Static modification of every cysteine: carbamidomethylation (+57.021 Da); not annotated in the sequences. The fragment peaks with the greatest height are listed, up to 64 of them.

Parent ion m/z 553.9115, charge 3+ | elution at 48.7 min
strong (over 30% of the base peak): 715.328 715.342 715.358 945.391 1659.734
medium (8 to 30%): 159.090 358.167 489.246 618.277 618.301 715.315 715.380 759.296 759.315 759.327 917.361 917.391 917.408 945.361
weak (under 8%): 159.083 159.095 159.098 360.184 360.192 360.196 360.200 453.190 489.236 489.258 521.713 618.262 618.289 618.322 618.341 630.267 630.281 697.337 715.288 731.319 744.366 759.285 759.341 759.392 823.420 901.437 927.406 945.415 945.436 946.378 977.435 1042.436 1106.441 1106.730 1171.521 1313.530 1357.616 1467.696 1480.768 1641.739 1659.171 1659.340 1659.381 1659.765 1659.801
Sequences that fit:
1. (me2)-MEHGFEWPEEGQR | 90%
Modifications: dimethylation on the N-terminus
Mass error: -1.2 ppm
Bond coverage: 6 of 12
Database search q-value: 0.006
Assigned peaks: 945.391 b7; 715.342 y6; 1659.734 p; 358.167 y6^2; 759.315 b6; 159.090 immonium W; 489.246 y4; 618.289 y5; 630.267 b5; 1042.436 b8; 731.319 a6; 360.200 y3; 697.337 y6-H2O

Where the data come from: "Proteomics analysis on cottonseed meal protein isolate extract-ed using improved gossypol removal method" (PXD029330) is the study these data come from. The sample comes from Gossypium hirsutum. Alkaline protein extraction and acid precipitation, then 0.34 M phosphoric acid in 95% ethanol gossypol removal. Filter-based trypsin digestion. Nano-LC C18, 75 min gradient, TripleTOF 6600 data-dependent acquisition, top 30 precursors. Sample details: material: cottonseed meal protein isolate; treatment: gossypol removal (phosphoric acid in ethanol). Protease for the digest: trypsin. MS instrument: TripleTOF 6600.